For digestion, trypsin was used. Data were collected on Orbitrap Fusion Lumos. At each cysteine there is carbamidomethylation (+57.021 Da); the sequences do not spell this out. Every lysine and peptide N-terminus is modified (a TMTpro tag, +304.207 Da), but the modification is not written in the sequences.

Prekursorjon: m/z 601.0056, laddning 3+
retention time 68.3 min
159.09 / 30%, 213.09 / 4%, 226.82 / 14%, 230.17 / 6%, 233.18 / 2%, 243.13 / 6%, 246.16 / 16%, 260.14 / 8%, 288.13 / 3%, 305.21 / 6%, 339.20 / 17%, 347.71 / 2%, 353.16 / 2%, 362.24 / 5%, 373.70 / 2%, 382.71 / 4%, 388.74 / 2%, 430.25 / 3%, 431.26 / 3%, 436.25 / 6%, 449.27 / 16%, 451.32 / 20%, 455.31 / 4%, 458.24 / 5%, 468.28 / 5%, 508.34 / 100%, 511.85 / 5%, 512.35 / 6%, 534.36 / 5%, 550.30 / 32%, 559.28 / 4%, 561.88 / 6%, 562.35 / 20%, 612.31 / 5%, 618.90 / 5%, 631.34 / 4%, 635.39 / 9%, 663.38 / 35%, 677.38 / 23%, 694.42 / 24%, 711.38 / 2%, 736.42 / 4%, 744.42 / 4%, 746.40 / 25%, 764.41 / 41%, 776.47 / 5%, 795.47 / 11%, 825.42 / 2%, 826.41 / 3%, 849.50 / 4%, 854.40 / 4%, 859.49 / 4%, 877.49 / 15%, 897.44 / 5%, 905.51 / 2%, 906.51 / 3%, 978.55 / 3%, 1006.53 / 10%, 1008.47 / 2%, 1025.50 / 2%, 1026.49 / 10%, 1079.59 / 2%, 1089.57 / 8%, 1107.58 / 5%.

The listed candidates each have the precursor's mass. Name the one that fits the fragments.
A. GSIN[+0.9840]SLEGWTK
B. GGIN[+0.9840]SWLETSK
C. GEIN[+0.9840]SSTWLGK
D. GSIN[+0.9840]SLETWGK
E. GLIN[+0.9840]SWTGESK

(D)
Totals of matched b and y ions: 9 for A, 2 for B, 3 for C, 13 for D and 2 for E.

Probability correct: 0.99
Marked peaks: immonium W at 159.09, int LE at 243.13, int TW-CO at 260.14, int TW at 288.13, cleaved tag at 305.21, y3-NH3^2 at 339.20, y3^2 at 347.71, b1 at 362.24, b2-H2O at 431.26, b2 at 449.27, y1 at 451.32, y2 at 508.34, a3 at 534.36, b3 at 562.35, b4 at 677.38, y3 at 694.42, y10-H2O^2 at 711.38, a5 at 736.42, b5-H2O at 746.40, b5 at 764.41, y4 at 795.47, a6 at 849.50, b6-H2O at 859.49, b6 at 877.49, y5-H2O at 906.51, a7 at 978.55, b7 at 1006.53, a8 at 1079.59, b8-H2O at 1089.57, b8 at 1107.58